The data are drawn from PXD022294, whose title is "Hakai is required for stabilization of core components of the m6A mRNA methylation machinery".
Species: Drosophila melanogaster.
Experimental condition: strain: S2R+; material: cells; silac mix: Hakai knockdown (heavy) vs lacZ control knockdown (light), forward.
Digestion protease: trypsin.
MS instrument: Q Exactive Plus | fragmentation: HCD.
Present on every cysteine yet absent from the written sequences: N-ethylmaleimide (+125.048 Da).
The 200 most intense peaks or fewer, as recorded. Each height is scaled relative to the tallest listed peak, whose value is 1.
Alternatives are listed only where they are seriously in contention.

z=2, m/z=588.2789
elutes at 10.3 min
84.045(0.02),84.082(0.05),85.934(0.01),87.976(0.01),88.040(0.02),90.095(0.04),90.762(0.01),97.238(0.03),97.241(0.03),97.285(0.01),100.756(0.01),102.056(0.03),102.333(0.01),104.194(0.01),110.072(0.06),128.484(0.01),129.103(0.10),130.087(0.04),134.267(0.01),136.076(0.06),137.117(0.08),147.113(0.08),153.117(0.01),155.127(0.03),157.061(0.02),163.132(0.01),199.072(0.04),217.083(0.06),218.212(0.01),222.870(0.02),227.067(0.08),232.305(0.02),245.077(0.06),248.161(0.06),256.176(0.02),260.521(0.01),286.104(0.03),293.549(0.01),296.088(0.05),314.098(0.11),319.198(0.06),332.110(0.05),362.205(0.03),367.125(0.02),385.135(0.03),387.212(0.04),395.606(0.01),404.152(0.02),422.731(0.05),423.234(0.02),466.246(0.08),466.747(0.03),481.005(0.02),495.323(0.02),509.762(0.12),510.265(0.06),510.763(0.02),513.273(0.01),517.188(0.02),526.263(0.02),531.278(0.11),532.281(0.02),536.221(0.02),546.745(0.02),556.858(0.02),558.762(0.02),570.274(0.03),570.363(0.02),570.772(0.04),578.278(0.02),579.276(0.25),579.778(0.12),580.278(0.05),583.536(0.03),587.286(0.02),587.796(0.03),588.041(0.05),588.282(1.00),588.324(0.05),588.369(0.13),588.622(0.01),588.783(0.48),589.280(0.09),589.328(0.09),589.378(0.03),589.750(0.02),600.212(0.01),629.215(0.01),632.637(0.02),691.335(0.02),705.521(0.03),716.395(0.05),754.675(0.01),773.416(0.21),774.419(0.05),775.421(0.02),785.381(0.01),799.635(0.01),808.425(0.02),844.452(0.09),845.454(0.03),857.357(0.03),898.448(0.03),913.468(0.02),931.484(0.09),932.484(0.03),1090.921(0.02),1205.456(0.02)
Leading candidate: [Acetyl]-DSSAGGKPDATK, 0.90
PTMs: acetylation on the N-terminus | Formula: C47H78N14O21 | Calculated mass: 1174.5466 Da | Intensity explained: 59% | Cleavages seen: 10 of 11 | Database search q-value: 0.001 | Organism: Drosophila melanogaster | Neutral mass: 1174.543 Da
Fragment assignments:
588.282 → precursor++
579.276 → precursor-H2O++
773.416 → y8+
509.762 → y11++
579.778 → precursor-H2O++ iso1
314.098 → b3-H2O+
531.278 → y5+
129.103 → y1-H2O+
931.484 → y10+
844.452 → y9+
466.246 → y10++
227.067 → b2-H2O+
147.113 → y1+
510.265 → y11++ iso1
245.077 → b2+
248.161 → y2+
319.198 → y3+
217.083 → a2+
774.419 → y8+ iso1
84.082 → immonium K-NH3
580.278 → precursor-H2O++ iso2
716.395 → y7+
332.110 → b3+
422.731 → y9++
387.212 → y8++
130.087 → y1-NH3+
385.135 → b4-H2O+
466.747 → y10++ iso1
932.484 → y10+ iso1
857.357 → b9+
845.454 → y9+ iso1
775.421 → y8+ iso2
532.281 → y5+ iso1
88.040 → immonium D
517.188 → b6+
510.763 → y11++ iso2
423.234 → y9++ iso1
913.468 → y10-H2O+
513.273 → y5-H2O+